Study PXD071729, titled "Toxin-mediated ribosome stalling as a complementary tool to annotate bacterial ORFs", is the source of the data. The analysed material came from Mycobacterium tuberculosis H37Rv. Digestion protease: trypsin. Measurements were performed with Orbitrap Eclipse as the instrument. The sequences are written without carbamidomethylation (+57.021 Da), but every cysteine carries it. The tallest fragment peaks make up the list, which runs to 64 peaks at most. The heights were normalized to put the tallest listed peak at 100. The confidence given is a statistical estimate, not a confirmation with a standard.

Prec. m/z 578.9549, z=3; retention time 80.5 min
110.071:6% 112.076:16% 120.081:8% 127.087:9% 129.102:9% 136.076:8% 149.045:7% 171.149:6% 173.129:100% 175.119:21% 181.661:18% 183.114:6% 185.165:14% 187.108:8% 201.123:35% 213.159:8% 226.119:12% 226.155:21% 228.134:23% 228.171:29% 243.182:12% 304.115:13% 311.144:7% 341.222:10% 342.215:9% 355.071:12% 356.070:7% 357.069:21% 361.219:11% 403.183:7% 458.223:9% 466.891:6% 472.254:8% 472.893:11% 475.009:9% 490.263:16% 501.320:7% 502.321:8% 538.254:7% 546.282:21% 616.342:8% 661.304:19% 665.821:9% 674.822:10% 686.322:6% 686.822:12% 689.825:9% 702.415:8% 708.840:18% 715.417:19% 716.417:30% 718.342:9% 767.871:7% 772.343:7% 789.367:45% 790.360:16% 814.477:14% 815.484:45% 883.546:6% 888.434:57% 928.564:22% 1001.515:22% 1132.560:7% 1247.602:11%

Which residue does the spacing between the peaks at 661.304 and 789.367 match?
The difference is 128.063, which corresponds to glutamine (Q), residue mass 128.059.

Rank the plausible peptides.
TVVSTDMLVQDSHFR, 0.99

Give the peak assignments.
immonium H 110.071, immonium F 120.081, a2 173.129, y1 175.119, b2-H2O 183.114, internal-LV-CO 185.165, internal-VS 187.108, b2 201.123, internal-LV 213.159, internal-STD 304.115, internal-VSTD 403.183, y4 546.282, y5 661.304, y11-H2O++ 665.821, y11++ 674.822, y12++ 718.342, y13++ 767.871, y6-NH3 772.343, y6 789.367, y7 888.434, y8 1001.515, y9 1132.560
Looks chimeric with: GAVIVVDNVIR/2 at m/z 577.85, with b3 228.134, b4 341.222, y4 501.320, y5 616.342, y6 715.417, y7 814.477